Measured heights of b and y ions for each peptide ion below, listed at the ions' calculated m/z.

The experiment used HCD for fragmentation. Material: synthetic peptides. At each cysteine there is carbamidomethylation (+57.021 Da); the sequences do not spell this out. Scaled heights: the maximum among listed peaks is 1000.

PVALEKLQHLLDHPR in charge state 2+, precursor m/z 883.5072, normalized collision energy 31
175.119;192 [y1]
197.128;115 [b2]
268.166;346 [b3]
272.172;269 [y2]
381.250;115 [b4]
409.231;1000 [y3]
510.292;192 [b5]
524.258;77 [y4]
628.865;77 [y10^2]
637.342;154 [y5]
638.387;154 [b6]
693.386;77 [y11^2]
749.928;154 [y12^2]
750.426;231 [y6]
751.471;192 [b7]
785.447;346 [y13^2]
834.981;38 [y14^2]
879.530;154 [b8]
887.485;385 [y7]
1015.543;346 [y8]
1128.627;385 [y9]
1242.757;38 [b11]
1256.722;192 [y10]
1357.784;385 [b12]
1385.765;154 [y11]
1494.843;115 [b13]
1498.849;38 [y12]
1569.886;38 [y13]

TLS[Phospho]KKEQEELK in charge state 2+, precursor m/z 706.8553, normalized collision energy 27
147.113;440 [y1]
215.139;440 [b2]
260.197;1000 [y2]
382.137;210 [b3]
389.239;280 [y3]
516.290;380 [y8^2]
518.282;170 [y4]
577.260;140 [b9^2]
599.789;990 [y9^2]
633.802;420 [b10^2]
638.327;180 [b5]
646.341;300 [y5]
775.383;730 [y6]
903.478;900 [y7]
1031.573;430 [y8]
1153.514;220 [b9]
1198.572;170 [y9]
1266.598;140 [b10]

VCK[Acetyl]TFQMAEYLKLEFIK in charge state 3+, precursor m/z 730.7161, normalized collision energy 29
147.113;310 [y1]
260.106;590 [b2]
260.197;170 [y2]
407.265;230 [y3]
430.212;300 [b3]
527.321;130 [y8^2]
531.260;60 [b4]
536.308;90 [y4]
591.842;40 [y9^2]
627.361;120 [y10^2]
649.392;190 [y5]
678.328;50 [b5]
692.881;190 [y11^2]
756.910;170 [y12^2]
777.487;280 [y6]
806.387;40 [b6]
830.444;520 [y13^2]
880.968;940 [y14^2]
890.571;250 [y7]
937.427;40 [b7]
966.021;1000 [y15^2]
1046.036;210 [y16^2]
1053.634;210 [y8]
1182.677;240 [y9]
1253.714;260 [y10]
1384.755;240 [y11]
1512.813;60 [y12]

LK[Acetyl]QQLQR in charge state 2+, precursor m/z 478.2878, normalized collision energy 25
175.119;100 [y1]
284.197;490 [b2]
303.178;110 [y2]
336.693;20 [y5^2]
412.255;70 [b3]
416.262;100 [y3]
421.746;290 [y6^2]
540.314;40 [b4]
544.320;190 [y4]
653.398;40 [b5]
672.379;1000 [y5]
781.457;20 [b6]
842.484;100 [y6]

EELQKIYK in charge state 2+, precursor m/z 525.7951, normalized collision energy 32
147.113;690 [y1]
259.092;550 [b2]
310.176;1000 [y2]
372.177;90 [b3]
396.753;290 [y6^2]
423.260;380 [y3]
551.355;670 [y4]
679.414;630 [y5]
741.414;270 [b6]
792.498;940 [y6]
904.477;230 [b7]

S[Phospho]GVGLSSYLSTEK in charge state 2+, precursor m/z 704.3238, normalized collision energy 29
147.113;50 [y1]
225.027;10 [b2]
276.155;40 [y2]
324.096;440 [b3]
377.203;70 [y3]
381.117;180 [b4]
464.235;150 [y4]
494.201;20 [b5]
577.319;80 [y5]
740.383;80 [y6]
827.415;200 [y7]
914.447;690 [y8]
944.412;30 [b9]
1027.531;170 [y9]
1031.444;60 [b10]
1084.552;1000 [y10]

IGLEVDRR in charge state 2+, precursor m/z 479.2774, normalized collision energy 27
171.113;120 [b2]
175.119;360 [y1]
273.161;150 [y4^2]
284.197;100 [b3]
331.220;1000 [y2]
394.225;150 [y6^2]
413.239;160 [b4]
422.735;300 [y7^2]
446.247;60 [y3]
512.308;50 [b5]
545.315;90 [y4]
627.335;430 [b6]
674.358;70 [y5]
783.436;130 [b7]
787.442;40 [y6]
844.464;60 [y7]

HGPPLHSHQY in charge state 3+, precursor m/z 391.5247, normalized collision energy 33
182.081;550 [y1]
195.088;1000 [b2]
292.140;950 [b3]
310.140;140 [y2]
320.172;150 [b6^2]
336.148;60 [y5^2]
363.688;150 [b7^2]
389.193;370 [b4]
432.217;230 [b8^2]
447.199;240 [y3]
502.277;950 [b5]
534.231;170 [y4]
639.336;270 [b6]
671.290;200 [y5]
726.368;380 [b7]
863.427;70 [b8]
881.426;110 [y7]

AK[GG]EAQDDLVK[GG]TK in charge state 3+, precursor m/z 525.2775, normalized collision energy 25
147.113;40 [y1]
248.160;190 [y2]
257.635;30 [b4^2]
295.187;140 [y4^2]
314.182;110 [b2]
321.664;110 [b5^2]
351.729;90 [y5^2]
379.177;80 [b6^2]
409.243;30 [y6^2]
436.691;300 [b7^2]
443.225;80 [b3]
466.756;40 [y7^2]
490.298;940 [y3]
493.233;130 [b8^2]
514.262;120 [b4]
542.767;30 [b9^2]
566.304;20 [y9^2]
589.367;1000 [y4]
630.825;30 [y10^2]
642.321;130 [b5]
663.836;70 [b10^2]
702.451;260 [y5]
714.360;30 [b11^2]
757.348;70 [b6]
817.478;140 [y6]
872.374;620 [b7]
932.505;190 [y7]
985.458;300 [b8]
1084.527;40 [b9]

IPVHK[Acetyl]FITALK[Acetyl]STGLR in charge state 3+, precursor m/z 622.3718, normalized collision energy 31
175.119;40 [y1]
288.203;20 [y2]
345.224;110 [y3]
352.208;120 [y6^2]
382.726;140 [b6^2]
408.751;130 [y7^2]
446.272;180 [y4]
447.271;30 [b4]
489.792;120 [b8^2]
525.311;80 [b9^2]
533.304;1000 [y5]
617.377;80 [b5]
703.410;680 [y6]
764.445;390 [b6]
816.494;440 [y7]
876.512;40 [y15^2]
877.529;160 [b7]
887.531;320 [y8]
978.577;40 [b8]
988.579;260 [y9]
1049.614;210 [b9]
1162.698;200 [b10]

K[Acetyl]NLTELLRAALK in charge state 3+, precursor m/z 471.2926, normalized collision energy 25
147.113;130 [y1]
260.197;30 [y2]
285.156;290 [b2]
392.774;80 [y7^2]
398.240;100 [b3]
402.271;10 [y4]
457.295;110 [y8^2]
499.287;10 [b4]
505.803;40 [b8^2]
507.819;480 [y9^2]
541.322;140 [b9^2]
558.372;10 [y5]
564.361;1000 [y10^2]
576.840;140 [b10^2]
621.382;700 [y11^2]
628.330;20 [b5]
633.382;30 [b11^2]
671.456;20 [y6]
784.540;20 [y7]
913.583;20 [y8]
1014.631;20 [y9]
1152.674;20 [b10]

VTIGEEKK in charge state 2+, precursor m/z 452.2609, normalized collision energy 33
147.113;250 [y1]
201.123;400 [b2]
275.208;320 [y2]
352.203;110 [y6^2]
371.229;10 [b4]
402.727;100 [y7^2]
404.250;150 [y3]
533.293;80 [y4]
590.314;1000 [y5]
703.398;760 [y6]
757.409;10 [b7]
804.446;530 [y7]

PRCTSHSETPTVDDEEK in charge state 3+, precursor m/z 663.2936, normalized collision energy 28
147.113;100 [y1]
254.161;10 [b2]
276.155;150 [y2]
318.130;40 [y5^2]
370.169;340 [b6^2]
405.198;80 [y3]
413.685;320 [b7^2]
414.192;120 [b3]
466.714;370 [y8^2]
478.206;650 [b8^2]
515.240;60 [b4]
517.238;100 [y9^2]
520.225;350 [y4]
528.730;940 [b9^2]
577.256;30 [b10^2]
602.271;90 [b5]
627.780;40 [b11^2]
635.252;80 [y5]
677.314;70 [b12^2]
693.805;30 [y12^2]
734.320;80 [y6]
734.828;140 [b13^2]
739.330;180 [b6]
792.341;190 [b14^2]
826.362;10 [b7]
835.368;100 [y7]
856.863;230 [b15^2]
921.384;140 [b16^2]
932.421;1000 [y8]
955.405;80 [b8]
1033.468;270 [y9]
1056.453;130 [b9]
1162.511;110 [y10]
1249.543;140 [y11]

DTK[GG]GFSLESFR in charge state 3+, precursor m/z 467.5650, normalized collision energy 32
175.119;170 [y1]
217.082;60 [b2]
322.187;100 [y2]
326.177;10 [y5^2]
409.219;610 [y3]
459.220;50 [b3]
516.241;50 [b4]
538.262;1000 [y4]
592.807;30 [y9^2]
651.346;250 [y5]
663.310;30 [b5]
738.378;230 [y6]
750.342;60 [b6]
863.426;10 [b7]
885.446;30 [y7]
942.468;60 [y8]